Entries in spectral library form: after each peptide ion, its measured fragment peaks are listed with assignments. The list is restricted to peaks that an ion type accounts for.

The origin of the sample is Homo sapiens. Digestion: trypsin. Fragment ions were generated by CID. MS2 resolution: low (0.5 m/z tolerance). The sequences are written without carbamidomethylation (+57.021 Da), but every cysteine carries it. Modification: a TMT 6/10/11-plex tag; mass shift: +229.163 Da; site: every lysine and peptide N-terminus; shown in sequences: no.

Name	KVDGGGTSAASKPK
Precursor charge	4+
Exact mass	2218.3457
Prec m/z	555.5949
| peak_mz | RelativeIntensity | Annotation |
| --- | --- | --- |
| 767.57 | 122 | y12++ |
| 710.14 | 867 | y11++ |
| 652.04 | 101 | b10++ |
| 583.20 | 285 | b12+++ |
| 580.83 | 129 | b8++ |
| 573.84 | 194 | y7++ |
| 537.46 | 213 | b7++ |
| 474.54 | 94 | y2 isotope |
| 473.35 | 339 | y2 |
| 416.02 | 487 | y3++ |
| 401.40 | 999 | b3++ |
| 376.30 | 105 | y1 |
Confidence: 99%

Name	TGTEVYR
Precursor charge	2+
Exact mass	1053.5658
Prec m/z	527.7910
| peak_mz | RelativeIntensity | Annotation |
| --- | --- | --- |
| 881.43 | 173 | b6 isotope |
| 880.46 | 435 | b6 |
| 852.45 | 88 | a6 |
| 725.34 | 92 | y6 isotope |
| 724.33 | 234 | y6 |
| 718.35 | 260 | b5 isotope |
| 717.37 | 822 | b5 |
| 689.42 | 81 | a5 |
| 619.34 | 256 | b4 isotope |
| 618.32 | 999 | b4 |
| 600.39 | 50 | b4-H2O |
| 590.32 | 125 | a4 |
| 519.05 | 832 | precursor-H2O++ |
| 489.33 | 69 | b3 |
| 438.31 | 115 | y3 isotope |
| 437.30 | 675 | y3 |
| 420.22 | 48 | y3-NH3 |
| 331.24 | 61 | b1 |
| 321.19 | 194 | y2-NH3 |
| 175.09 | 206 | y1 |
Confidence: 98%

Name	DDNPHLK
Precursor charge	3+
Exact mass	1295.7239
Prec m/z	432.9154
| peak_mz | RelativeIntensity | Annotation |
| --- | --- | --- |
| 575.18 | 181 | b3 isotope |
| 574.27 | 559 | b3 |
| 490.38 | 265 | y2 isotope |
| 489.37 | 999 | y2 |
| 476.92 | 256 | y6++ |
| 460.26 | 448 | b2 |
| 427.13 | 424 | precursor-H2O+++ |
| 419.35 | 455 | y5++ |
| 404.77 | 719 | b5++ |
| 377.33 | 172 | y1 isotope |
| 376.31 | 927 | y1 |
| 362.36 | 405 | y4++ |
| 345.25 | 179 | b1 |
Confidence: 99%